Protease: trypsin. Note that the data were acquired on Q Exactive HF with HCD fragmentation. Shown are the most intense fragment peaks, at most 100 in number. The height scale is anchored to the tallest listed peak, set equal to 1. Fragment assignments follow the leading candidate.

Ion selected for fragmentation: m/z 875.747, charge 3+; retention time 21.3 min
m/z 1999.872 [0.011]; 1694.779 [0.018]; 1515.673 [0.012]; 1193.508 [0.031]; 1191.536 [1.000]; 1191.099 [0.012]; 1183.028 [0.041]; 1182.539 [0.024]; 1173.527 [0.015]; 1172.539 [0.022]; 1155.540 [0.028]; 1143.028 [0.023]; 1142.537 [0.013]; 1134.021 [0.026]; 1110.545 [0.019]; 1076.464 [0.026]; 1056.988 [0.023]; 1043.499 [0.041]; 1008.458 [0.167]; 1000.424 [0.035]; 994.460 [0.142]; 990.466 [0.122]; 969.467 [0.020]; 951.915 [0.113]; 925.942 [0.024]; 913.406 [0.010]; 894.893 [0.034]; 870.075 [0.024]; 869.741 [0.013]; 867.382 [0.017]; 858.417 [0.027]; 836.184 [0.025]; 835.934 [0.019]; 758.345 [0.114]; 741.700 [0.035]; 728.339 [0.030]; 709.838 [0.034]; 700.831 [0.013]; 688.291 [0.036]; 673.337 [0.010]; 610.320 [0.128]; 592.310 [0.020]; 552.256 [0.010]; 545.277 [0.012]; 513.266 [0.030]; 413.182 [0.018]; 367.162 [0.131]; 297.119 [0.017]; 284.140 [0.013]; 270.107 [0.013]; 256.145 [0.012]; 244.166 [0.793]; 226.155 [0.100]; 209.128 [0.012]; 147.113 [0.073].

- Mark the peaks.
  147.113  y1
226.155  y2-18
244.166  y2
270.107  b3-18
367.162  PPGD internal
513.266  y5
592.310  y6-18
610.320  y6
688.291  b6
700.831  b13(2+)
758.345  b14(2+)
869.741  parent-18(3+)
870.075  parent-17(3+)
894.893  b17(2+)
913.406  b9
951.915  b18(2+)
969.467  y19(2+)
1008.458  b19(2+)
1056.988  b20(2+)
1076.464  b10
1110.545  y11
1134.021  b22(2+)
1173.527  b11
1182.539  b23-18(2+)
1183.028  b23-17(2+)
1191.536  b23(2+)
1515.673  b14

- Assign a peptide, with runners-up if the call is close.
  [Acetyl]-ASSDERPGAYPARDGSENLPPGDPK
P(correct): 99%

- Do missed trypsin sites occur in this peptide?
  Uncut after R13; total 1.

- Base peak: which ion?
  m/z 1191.536 is b23(2+): the first 23 residues (ASSDERPGAYPARDGSENLPPGD), charge 2+.

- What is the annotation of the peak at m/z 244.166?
  m/z 244.166 is due to y2, that is, the last 2 residues (PK), charge 1+.